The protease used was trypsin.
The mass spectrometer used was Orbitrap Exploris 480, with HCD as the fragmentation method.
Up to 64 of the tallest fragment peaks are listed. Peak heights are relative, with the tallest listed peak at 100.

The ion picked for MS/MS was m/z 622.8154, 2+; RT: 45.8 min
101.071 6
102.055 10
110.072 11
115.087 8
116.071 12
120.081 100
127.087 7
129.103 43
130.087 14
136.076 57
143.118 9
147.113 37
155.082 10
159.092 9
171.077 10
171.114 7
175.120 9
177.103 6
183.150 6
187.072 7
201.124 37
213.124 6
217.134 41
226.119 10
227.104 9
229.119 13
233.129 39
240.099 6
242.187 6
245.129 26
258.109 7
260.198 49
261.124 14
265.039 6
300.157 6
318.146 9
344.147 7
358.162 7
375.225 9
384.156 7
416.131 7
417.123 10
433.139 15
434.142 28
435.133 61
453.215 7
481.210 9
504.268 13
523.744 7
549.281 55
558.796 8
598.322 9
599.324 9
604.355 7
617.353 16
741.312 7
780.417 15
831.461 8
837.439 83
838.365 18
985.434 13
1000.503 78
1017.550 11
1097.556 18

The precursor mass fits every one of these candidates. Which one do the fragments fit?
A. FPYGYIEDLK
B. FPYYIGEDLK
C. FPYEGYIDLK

It is A, FPYGYIEDLK. Matched b and y fragment ions: 12 for A, 10 for B and 9 for C.

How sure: 99%
Annotated peaks: 120.081 -> imm. F; 837.439 -> y7; 1000.503 -> y8; 136.076 -> imm. Y; 549.281 -> y9^2; 260.198 -> y2; 129.103 -> y1-H2O; 217.134 -> a2; 233.129 -> int PY-CO; 147.113 -> y1; 201.124 -> int DL-CO; 245.129 -> b2; 1097.556 -> y9; 617.353 -> y5; 780.417 -> y6; 261.124 -> int PY; 130.087 -> y1-NH3; 985.434 -> b8; 229.119 -> int DL; 504.268 -> y4; 102.055 -> imm. E; 375.225 -> y3; 318.146 -> int PYG; 481.210 -> int PYGY; 384.156 -> int YGY; 358.162 -> int IED; 242.187 -> y2-H2O